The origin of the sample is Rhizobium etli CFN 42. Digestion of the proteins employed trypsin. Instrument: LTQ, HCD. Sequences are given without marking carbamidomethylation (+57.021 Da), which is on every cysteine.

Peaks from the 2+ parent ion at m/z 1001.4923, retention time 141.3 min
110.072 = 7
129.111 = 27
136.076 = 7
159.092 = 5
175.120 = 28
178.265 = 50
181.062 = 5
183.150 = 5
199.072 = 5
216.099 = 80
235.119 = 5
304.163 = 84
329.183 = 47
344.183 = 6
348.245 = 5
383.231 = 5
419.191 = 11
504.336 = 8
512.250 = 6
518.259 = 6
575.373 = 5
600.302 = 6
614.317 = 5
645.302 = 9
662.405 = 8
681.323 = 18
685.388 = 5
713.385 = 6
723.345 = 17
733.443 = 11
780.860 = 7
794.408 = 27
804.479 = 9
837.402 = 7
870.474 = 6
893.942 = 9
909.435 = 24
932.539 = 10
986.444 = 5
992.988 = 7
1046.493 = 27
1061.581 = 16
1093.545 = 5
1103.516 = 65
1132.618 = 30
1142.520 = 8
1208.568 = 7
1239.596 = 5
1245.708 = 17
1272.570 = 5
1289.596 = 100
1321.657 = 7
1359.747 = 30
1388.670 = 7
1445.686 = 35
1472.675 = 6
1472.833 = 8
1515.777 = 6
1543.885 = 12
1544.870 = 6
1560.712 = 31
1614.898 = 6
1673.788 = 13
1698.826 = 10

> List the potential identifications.
SQLLDGVWGHDIYVDER
Match confidence: high, 99%

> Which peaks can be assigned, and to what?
{"175.120": "y(1)", "304.163": "y(2)", "419.191": "y(3)", "518.259": "y(4)", "681.323": "y(5)", "794.408": "y(6)", "909.435": "y(7)", "1046.493": "y(8)", "1103.516": "y(9)", "1289.596": "y(10)", "645.302": "y(10)++", "1388.670": "y(11)", "1445.686": "y(12)", "723.345": "y(12)++", "1560.712": "y(13)", "780.860": "y(13)++", "1673.788": "y(14)", "837.402": "y(14)++", "893.942": "y(15)++", "216.099": "b(2)", "329.183": "b(3)", "614.317": "b(6)", "713.385": "b(7)", "1093.545": "b(10)", "1208.568": "b(11)", "1321.657": "b(12)", "1698.826": "b(15)", "1272.570": "y(10)-NH3", "199.072": "b(2)-NH3", "685.388": "a(7)", "110.072": "immonium H", "136.076": "immonium Y", "159.092": "immonium W"}